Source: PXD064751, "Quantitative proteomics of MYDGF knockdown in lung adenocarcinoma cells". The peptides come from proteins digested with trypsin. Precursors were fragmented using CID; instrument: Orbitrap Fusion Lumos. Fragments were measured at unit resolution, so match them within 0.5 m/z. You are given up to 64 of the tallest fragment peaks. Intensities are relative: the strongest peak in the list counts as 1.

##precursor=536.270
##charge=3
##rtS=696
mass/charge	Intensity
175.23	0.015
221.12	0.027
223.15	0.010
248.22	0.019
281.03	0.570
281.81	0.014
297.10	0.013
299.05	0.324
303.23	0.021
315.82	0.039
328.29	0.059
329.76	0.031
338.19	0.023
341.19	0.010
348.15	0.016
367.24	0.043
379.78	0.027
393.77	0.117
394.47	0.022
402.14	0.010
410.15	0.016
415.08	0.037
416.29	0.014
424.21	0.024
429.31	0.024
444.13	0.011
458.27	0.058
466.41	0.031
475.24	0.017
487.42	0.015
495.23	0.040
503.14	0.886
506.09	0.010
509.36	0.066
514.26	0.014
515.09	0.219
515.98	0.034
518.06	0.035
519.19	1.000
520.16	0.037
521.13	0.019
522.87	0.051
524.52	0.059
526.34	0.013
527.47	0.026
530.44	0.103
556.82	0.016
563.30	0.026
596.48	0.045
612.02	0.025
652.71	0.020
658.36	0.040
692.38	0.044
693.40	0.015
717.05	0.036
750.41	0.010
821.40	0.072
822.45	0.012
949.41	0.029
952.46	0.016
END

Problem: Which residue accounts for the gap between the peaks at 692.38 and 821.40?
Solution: A difference of 129.02 is observed; it matches glutamate (E), residue mass 129.04.

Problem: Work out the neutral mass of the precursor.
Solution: First m/z − 1.00728, then × 3: 1605.788 Da.

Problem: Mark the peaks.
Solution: {"y2": 303.23, "b3++": 329.76, "b1": 367.24, "b4++": 393.77, "b5++": 458.27, "b2": 495.23, "b6++": 522.87, "precursor-H2O+++": 530.44, "y4": 563.30, "b7++": 596.48, "b3": 658.36, "y5": 692.38, "y5 isotope": 693.40, "b9++": 717.05, "y6": 821.40, "y6 isotope": 822.45, "y7": 949.41}

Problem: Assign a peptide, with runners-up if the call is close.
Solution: [TMT6plex]-HQYQEEM[Oxidation]IQR
Assignment confidence: 99%

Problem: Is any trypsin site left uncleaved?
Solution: No.

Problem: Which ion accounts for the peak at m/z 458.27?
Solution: The peak at m/z 458.27 belongs to b5++, i.e. the first 5 residues (HQYQE), charge 2+.

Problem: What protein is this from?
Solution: OTU domain-containing protein 7B (OTUD7B, Q6GQQ9), residues 621 to 630.